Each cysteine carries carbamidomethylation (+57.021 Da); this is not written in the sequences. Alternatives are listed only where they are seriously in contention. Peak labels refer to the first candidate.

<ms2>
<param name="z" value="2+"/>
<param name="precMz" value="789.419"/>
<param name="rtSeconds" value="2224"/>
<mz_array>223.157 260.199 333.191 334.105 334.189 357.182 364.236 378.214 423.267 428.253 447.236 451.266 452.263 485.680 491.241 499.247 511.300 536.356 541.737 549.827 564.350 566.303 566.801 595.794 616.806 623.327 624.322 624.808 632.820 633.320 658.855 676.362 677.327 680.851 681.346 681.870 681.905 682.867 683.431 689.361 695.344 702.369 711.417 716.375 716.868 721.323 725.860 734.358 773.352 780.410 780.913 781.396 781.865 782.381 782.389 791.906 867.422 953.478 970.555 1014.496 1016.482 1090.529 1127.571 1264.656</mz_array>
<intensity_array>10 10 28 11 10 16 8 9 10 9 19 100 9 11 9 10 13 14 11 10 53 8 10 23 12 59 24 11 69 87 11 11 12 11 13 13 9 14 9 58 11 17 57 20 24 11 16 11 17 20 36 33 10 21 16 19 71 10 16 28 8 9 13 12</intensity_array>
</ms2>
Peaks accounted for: b4 (451.266), y4 (633.320), y6 (867.422), y9^2 (632.820), b10^2 (623.327), y10^2 (689.361), b6 (711.417), b5 (564.350), precursor-NH3^2 (780.913), y2 (333.191), y7 (1014.496), precursor-H2O^2 (780.410), b11^2 (716.375), y3 (447.236), a5 (536.356), y10-NH3^2+i (681.346), int. LHIF (511.300), y8 (1127.571), y9 (1264.656), int. PHWNW (721.323), y10-NH3^2 (680.851), b9^2+i (566.801), a4 (423.267), y7-NH3^2 (499.247), int. LHI (364.236), b9^2 (566.303)
Proposed sequence: TVLHIFPHWNWK
Match probability: 0.99
PTMs: none; Theoretical neutral mass: 1576.8303 Da; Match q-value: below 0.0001; Neutral mass: 1576.823 Da

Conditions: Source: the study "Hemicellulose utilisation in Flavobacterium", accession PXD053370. The specimen is from Flavobacterium sp. F52. Experimental condition: strain: DSM2064 (UW101); material: whole cells; medium: minimal A medium with xyloglucan. Cleaved with trypsin. Which instrument? Orbitrap Fusion.